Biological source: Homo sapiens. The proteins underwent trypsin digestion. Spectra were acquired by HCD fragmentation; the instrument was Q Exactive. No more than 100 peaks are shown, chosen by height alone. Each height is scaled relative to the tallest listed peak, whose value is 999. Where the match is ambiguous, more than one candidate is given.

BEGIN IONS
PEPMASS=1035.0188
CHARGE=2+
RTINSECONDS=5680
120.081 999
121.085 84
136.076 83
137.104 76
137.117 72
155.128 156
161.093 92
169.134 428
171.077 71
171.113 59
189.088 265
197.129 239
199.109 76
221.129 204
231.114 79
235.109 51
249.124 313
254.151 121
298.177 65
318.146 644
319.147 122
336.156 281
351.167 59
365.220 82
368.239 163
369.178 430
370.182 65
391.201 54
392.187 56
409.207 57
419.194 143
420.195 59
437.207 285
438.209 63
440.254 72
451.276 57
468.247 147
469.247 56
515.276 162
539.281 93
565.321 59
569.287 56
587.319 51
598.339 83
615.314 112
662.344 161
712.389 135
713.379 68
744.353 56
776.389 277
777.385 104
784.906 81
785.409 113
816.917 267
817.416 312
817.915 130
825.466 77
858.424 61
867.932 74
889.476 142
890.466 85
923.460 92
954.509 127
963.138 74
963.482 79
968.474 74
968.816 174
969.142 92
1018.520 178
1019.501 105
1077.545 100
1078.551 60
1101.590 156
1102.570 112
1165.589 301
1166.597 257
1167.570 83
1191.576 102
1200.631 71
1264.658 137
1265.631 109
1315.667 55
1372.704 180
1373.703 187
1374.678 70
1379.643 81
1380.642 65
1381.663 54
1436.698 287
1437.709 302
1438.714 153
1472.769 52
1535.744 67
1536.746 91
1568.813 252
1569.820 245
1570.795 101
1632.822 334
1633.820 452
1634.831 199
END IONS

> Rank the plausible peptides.
TSFTPVGDVFELNFM(+15.99)NVK(+8.01)
Chance of being right: 99%

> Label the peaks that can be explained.
* 120.081 = F immonium
* 121.085 = F immonium 13C
* 137.117 = y1-H2O
* 155.128 = y1
* 161.093 = a2
* 169.134 = internal PV-CO
* 171.077 = b2-H2O
* 171.113 = internal TP-CO
* 189.088 = b2
* 197.129 = internal PV
* 199.109 = internal TP
* 221.129 = internal FT-CO
* 231.114 = internal FT-H2O
* 235.109 = internal SF
* 249.124 = internal FT
* 254.151 = internal PVG
* 298.177 = internal TPV
* 318.146 = b3-H2O
* 319.147 = b3-H2O 13C
* 336.156 = b3
* 368.239 = y3
* 369.178 = internal PVGD
* 370.182 = internal PVGD 13C
* 409.207 = a4
* 419.194 = b4-H2O
* 420.195 = b4-H2O 13C
* 437.207 = b4
* 438.209 = b4 13C
* 451.276 = y4-CH4SO
* 468.247 = internal PVGDV
* 469.247 = internal PVGDV 13C
* 515.276 = y4
* 615.314 = b6-H2O
* 662.344 = y5
* 712.389 = y6-CH4SO
* 776.389 = y6
* 777.385 = y6 13C
* 816.917 = y14++
* 817.416 = y14++ 13C
* 817.915 = y14++ 13C2
* 858.424 = y15-H2O++
* 889.476 = y7
* 1018.520 = y8
* 1101.590 = y9-CH4SO
* 1165.589 = y9
* 1166.597 = y9 13C
* 1264.658 = y10
* 1372.704 = y12-CH4SO
* 1373.703 = y12-CH4SO 13C
* 1436.698 = y12
* 1437.709 = y12 13C
* 1438.714 = y12 13C2
* 1536.746 = b14-H2O
* 1632.822 = y14
* 1633.820 = y14 13C
* 1634.831 = y14 13C2